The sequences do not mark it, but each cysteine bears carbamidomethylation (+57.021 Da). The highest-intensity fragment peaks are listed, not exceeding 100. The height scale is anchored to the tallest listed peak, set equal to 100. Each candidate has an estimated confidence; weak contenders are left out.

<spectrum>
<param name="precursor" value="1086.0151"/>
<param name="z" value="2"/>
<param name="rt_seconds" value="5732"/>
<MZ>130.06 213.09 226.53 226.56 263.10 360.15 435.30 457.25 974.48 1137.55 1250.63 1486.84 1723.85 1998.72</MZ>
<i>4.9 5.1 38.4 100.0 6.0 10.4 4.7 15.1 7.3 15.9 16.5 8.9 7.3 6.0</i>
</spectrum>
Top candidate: DFGEPDFIIYNAGQFPANR [high]
Mods: none
Molecular formula: C100H139N25O30
Theoretical neutral mass: 2170.0120 Da
Share of listed intensity explained: 29%
Observed mass: 2170.016 Da
Peaks accounted for:
263.10  b2
360.15  int. PDF
457.25  y4
974.48  y9
1137.55  y10
1250.63  y11

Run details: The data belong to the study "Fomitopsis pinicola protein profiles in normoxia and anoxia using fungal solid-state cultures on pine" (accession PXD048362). The material is from Fomitopsis pinicola. The enzyme used for digestion was trypsin. The instrument was Orbitrap Exploris 480.